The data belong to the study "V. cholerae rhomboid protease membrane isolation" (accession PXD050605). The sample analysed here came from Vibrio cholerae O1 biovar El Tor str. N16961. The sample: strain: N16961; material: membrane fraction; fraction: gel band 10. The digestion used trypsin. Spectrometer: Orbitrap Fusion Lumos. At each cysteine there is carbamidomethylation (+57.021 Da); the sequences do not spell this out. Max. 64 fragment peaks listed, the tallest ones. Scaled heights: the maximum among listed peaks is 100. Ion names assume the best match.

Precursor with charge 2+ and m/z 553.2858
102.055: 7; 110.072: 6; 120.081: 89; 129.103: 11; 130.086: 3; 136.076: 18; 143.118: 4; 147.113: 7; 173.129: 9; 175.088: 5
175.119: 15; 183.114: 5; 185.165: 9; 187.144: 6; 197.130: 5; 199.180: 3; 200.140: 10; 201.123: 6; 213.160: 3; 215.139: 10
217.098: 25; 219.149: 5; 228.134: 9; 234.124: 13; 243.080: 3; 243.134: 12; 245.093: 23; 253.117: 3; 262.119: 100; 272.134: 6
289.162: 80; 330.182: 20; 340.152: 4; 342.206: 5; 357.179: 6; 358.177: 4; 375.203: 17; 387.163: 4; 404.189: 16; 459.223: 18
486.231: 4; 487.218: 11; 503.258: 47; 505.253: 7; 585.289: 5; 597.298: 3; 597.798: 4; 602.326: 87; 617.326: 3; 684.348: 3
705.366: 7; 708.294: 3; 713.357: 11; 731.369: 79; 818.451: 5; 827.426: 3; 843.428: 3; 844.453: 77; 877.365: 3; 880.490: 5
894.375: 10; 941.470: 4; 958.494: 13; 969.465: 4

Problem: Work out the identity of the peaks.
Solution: {"175.12": "y1 +R", "289.16": "y2 +N", "404.19": "y3 +D", "503.26": "y4 +V", "602.33": "y5 +V", "731.37": "y6 +E", "844.45": "y7 +L", "958.49": "y8 +N", "262.12": "b2 +FN", "375.20": "b3 +L", "272.13": "y2-NH3", "387.16": "y3-NH3", "713.36": "y6-H2O", "357.18": "y6-H2O²⁺", "827.43": "y7-NH3", "941.47": "y8-NH3", "245.09": "b2-NH3", "358.18": "b3-NH3", "486.23": "b4-H2O", "487.22": "b4-NH3", "234.12": "a2", "200.14": "internal NL-CO", "215.14": "internal LE-CO", "228.13": "internal NL", "243.13": "internal LE", "102.06": "Imm-E", "120.08": "Imm-F"}

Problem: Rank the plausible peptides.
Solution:
1. FNLEVVDNR	0.99

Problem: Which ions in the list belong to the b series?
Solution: b2 and b3.

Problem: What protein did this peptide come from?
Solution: Lipoprotein (VC_A0556, Q9KM33), residues 39 to 47.